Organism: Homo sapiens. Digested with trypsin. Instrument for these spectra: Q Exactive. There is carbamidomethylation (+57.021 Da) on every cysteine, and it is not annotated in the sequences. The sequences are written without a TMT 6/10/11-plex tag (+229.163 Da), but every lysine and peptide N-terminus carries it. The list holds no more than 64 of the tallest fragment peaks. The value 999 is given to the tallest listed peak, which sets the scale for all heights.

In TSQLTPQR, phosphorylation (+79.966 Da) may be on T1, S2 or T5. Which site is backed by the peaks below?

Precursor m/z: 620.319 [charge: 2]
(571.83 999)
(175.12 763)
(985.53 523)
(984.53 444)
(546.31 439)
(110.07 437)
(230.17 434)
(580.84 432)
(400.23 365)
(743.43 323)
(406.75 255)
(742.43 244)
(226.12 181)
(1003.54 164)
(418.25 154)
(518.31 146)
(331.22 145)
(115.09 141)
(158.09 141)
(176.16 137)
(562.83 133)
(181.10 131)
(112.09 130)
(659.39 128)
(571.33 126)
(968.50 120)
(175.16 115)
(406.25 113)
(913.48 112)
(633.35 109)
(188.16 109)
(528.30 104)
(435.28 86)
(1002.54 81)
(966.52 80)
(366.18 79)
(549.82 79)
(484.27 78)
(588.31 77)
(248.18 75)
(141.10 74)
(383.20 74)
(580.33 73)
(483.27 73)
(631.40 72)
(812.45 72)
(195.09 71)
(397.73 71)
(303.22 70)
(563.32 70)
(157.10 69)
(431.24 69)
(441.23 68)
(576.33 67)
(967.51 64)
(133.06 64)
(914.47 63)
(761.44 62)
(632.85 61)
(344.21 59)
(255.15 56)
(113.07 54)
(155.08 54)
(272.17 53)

Modified at T5: TSQLT(+79.97)PQR. With the modification on T5 there is a fit to b2 at 418.25, b3 at 546.31 and b4 at 659.39; with it on S2 there is not. Take b1 at 331.22, b2 at 418.25 and b3 at 546.31: this evidence fits T5 and not T1.

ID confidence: 0.99
Identified fragments: 112.09: Imm-R-NH3; 158.09: y1-NH3; 175.12: y1; 230.17: tag ion; 303.22: a1; 331.22: b1; 383.20: y3-NH3; 400.23: y3; 418.25: b2; 483.27: y4-H3PO4; 518.31: a3; 528.30: b3-H2O; 546.31: b3; 571.33: precursor-H3PO4++; 631.40: a4; 659.39: b4; 742.43: b5-H3PO4